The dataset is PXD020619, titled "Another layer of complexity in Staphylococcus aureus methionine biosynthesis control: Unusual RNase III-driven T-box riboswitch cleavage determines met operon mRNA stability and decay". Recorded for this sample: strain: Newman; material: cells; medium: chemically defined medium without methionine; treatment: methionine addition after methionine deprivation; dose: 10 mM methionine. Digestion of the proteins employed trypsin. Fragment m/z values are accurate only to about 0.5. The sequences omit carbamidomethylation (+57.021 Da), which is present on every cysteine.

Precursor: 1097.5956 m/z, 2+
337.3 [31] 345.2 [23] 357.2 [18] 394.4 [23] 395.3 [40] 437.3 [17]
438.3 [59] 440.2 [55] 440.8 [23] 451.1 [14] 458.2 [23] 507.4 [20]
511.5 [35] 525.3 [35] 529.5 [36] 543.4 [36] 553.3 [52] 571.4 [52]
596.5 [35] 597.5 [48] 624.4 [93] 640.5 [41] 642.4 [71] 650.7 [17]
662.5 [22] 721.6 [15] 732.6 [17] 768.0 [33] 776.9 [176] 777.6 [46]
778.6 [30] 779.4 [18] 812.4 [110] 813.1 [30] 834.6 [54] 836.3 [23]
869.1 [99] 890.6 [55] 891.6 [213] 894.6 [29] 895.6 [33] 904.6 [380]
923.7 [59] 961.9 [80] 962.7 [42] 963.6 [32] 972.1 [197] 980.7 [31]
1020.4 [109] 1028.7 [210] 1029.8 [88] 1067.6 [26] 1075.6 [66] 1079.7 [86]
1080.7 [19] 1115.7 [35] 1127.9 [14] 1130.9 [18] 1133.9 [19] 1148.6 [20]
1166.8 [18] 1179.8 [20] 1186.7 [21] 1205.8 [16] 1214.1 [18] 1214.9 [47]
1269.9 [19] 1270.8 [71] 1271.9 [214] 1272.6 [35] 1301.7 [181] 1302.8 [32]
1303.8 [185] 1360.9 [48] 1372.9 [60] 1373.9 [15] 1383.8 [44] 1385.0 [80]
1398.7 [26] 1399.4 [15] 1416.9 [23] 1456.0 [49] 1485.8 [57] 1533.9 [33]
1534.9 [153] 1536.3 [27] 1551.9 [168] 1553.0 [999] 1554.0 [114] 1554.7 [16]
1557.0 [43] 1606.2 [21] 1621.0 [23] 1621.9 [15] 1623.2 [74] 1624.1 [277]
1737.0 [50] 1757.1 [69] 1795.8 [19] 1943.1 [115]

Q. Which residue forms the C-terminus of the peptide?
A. K, lysine.

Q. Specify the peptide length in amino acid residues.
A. Its length is 22 residues.

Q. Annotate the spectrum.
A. y4 = 438.3; y7 = 834.6; y8 = 891.6; y9 = 1028.7; y11 = 1214.9; y12 = 1271.9; y13 = 1385.0; y14 = 1456.0; y15 = 1553.0; y15++ = 776.9; y16 = 1624.1; y16++ = 812.4; y17 = 1737.0; y17++ = 869.1; y18++ = 904.6; y19++ = 961.9; b5 = 458.2; b6 = 571.4; b7 = 642.4; b10 = 923.7; b11 = 980.7; b12 = 1067.6; b13 = 1166.8; b14 = 1303.8; b15 = 1360.9; b17 = 1621.0; b18 = 1757.1; b20 = 1943.1; b20++ = 972.1; y15-H2O = 1534.9; b6-H2O = 553.3; b7-H2O = 624.4; a6 = 543.4; a10 = 895.6; y9 iso1 = 1029.8; y15 iso1 = 1554.0; b17 iso1 = 1621.9

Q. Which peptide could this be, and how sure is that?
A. TGIDALAPALGSVHGPYK(+8)GEPK(+8) (confidence 99%)

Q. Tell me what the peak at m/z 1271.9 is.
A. mz=1271.9; ion=y12; description=the last 12 residues (GSVHGPYKGEPK), charge 1+

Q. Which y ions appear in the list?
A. y4, y7, y8, y9, y11, y12, y13, y14, y15, y16, y17, y18 and y19.

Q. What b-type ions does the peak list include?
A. b5, b6, b7, b10, b11, b12, b13, b14, b15, b17, b18 and b20.